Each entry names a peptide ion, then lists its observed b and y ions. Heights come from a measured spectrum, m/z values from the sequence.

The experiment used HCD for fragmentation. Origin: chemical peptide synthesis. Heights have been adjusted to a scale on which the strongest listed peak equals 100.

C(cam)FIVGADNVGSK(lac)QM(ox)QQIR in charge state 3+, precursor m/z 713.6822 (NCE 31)
(175.119, 26) [y_1] (288.203, 9) [y_2] (346.181, 1) [y_5++] (410.211, 1) [y_6++] (416.262, 8) [y_3] (421.190, 1) [b_3] (510.269, 4) [y_7++] (544.320, 11) [y_4]
(553.785, 1) [y_8++] (577.280, 7) [b_5] (582.296, 3) [y_9++] (631.830, 1) [y_10++] (648.317, 1) [b_6] (660.816, 1) [b_12++] (688.851, 1) [y_11++] (691.356, 9) [y_5]
(763.344, 2) [b_7] (819.414, 16) [y_6] (877.387, 1) [b_8] (1019.530, 4) [y_7] (1033.477, 2) [b_10] (1106.562, 16) [y_8] (1163.584, 100) [y_9] (1262.652, 1) [y_10]

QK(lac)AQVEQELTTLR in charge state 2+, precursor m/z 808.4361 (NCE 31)
(175.119, 59) [y_1] (288.203, 12) [y_2] (329.182, 55) [b_2] (389.251, 22) [y_3] (400.219, 43) [b_3] (430.745, 4) [y_7++] (490.298, 49) [y_4] (528.278, 2) [b_4]
(603.382, 33) [y_5] (614.314, 2) [b_10++] (732.425, 17) [y_6] (756.389, 11) [b_6] (860.484, 37) [y_7] (989.526, 100) [y_8] (1088.595, 57) [y_9] (1216.653, 29) [y_10]
(1287.690, 98) [y_11]

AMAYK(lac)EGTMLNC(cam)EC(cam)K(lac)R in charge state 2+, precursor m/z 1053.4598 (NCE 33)
(175.119, 57) [y_1] (203.085, 86) [b_2] (274.122, 100) [b_3] (375.235, 17) [y_2] (437.185, 17) [b_4] (637.301, 10) [b_5] (938.382, 56) [y_6]

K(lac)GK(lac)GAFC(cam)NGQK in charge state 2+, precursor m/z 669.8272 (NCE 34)
(147.113, 44) [y_1] (258.145, 45) [b_2] (275.171, 29) [y_2] (332.193, 22) [y_3] (446.236, 25) [y_4] (458.261, 100) [b_3] (515.282, 9) [b_4] (569.769, 12) [y_10++]
(586.320, 14) [b_5] (733.388, 9) [b_6] (881.393, 37) [y_8] (1064.483, 6) [b_9] (1138.531, 52) [y_10]

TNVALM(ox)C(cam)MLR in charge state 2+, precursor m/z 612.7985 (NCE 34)
(175.119, 100) [y_1] (216.098, 23) [b_2] (288.203, 33) [y_2] (315.166, 11) [b_3]

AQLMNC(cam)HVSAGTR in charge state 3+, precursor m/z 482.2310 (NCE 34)
(175.119, 19) [y_1] (200.103, 55) [b_2] (276.167, 2) [y_2] (313.187, 7) [b_3] (333.188, 13) [y_3] (364.196, 19) [y_7++] (404.225, 16) [y_4] (444.211, 17) [y_8++]
(491.257, 100) [y_5] (501.233, 32) [y_9++] (566.753, 36) [y_10++] (590.326, 60) [y_6] (623.295, 18) [y_11++] (727.385, 47) [y_7] (887.415, 23) [y_8] (1001.458, 31) [y_9]
(1132.499, 3) [y_10]